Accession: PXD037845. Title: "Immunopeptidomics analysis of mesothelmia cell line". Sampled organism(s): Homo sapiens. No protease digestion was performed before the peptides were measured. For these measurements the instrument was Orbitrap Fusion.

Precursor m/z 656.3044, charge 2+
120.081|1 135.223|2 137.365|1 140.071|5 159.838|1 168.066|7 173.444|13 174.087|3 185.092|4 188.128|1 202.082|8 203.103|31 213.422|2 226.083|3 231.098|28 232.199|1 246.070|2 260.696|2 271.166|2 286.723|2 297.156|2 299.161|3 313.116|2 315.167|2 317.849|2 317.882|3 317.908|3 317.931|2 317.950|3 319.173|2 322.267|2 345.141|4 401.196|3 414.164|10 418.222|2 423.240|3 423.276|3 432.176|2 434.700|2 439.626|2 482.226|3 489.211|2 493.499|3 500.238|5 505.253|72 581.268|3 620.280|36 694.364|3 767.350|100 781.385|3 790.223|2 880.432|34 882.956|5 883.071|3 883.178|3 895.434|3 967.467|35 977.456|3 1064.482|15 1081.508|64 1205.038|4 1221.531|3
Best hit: TENSLFDSRGW
Match probability: 99%
Mods: none
Chemical formula: C57H82N16O20
Theoretical neutral mass: 1310.5891 Da
Intensity explained: 78%
Cleavages seen: 7 of 10
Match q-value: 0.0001
From protein: Zinc finger SWIM domain-containing protein 6 (ZSWIM6, Q9HCJ5)
Location: 549-559
Observed mass: 1310.594 Da
Order not fixed by the main ion series: T1-E2, R9-W11
Identified fragments:
120.081|1(Imm-F) 135.223|2(unknown) 137.365|1(unknown) 140.071|5(unknown) 159.838|1(unknown) 168.066|7(unknown) 173.444|13(unknown) 174.087|3(int(NS-CO)) 185.092|4(unknown) 188.128|1(unknown) 202.082|8(int(NS)) 203.103|31(a2) 213.422|2(unknown) 226.083|3(unknown) 231.098|28(b2) 232.199|1(unknown) 246.070|2(unknown) 260.696|2(unknown) 271.166|2(unknown) 286.723|2(unknown) 297.156|2(int(NSL-H2O)) 299.161|3(unknown) 313.116|2(unknown) 315.167|2(int(NSL)) 317.849|2(unknown) 317.882|3(unknown) 317.908|3(unknown) 317.931|2(unknown) 317.950|3(unknown) 319.173|2(unknown) 322.267|2(unknown) 345.141|4(b3) 401.196|3(y3-NH3) 414.164|10(b4-H2O) 418.222|2(y3) 423.240|3(unknown) 423.276|3(unknown) 432.176|2(b4) 434.700|2(unknown) 439.626|2(unknown) 482.226|3(unknown) 489.211|2(unknown) 493.499|3(unknown) 500.238|5(unknown) 505.253|72(y4) 581.268|3(unknown) 620.280|36(y5) 694.364|3(unknown) 767.350|100(y6) 781.385|3(unknown) 790.223|2(unknown) 880.432|34(y7) 882.956|5(unknown) 883.071|3(unknown) 883.178|3(unknown) 895.434|3(unknown) 967.467|35(y8) 977.456|3(unknown) 1064.482|15(y9-NH3) 1081.508|64(y9) 1205.038|4(unknown) 1221.531|3(unknown)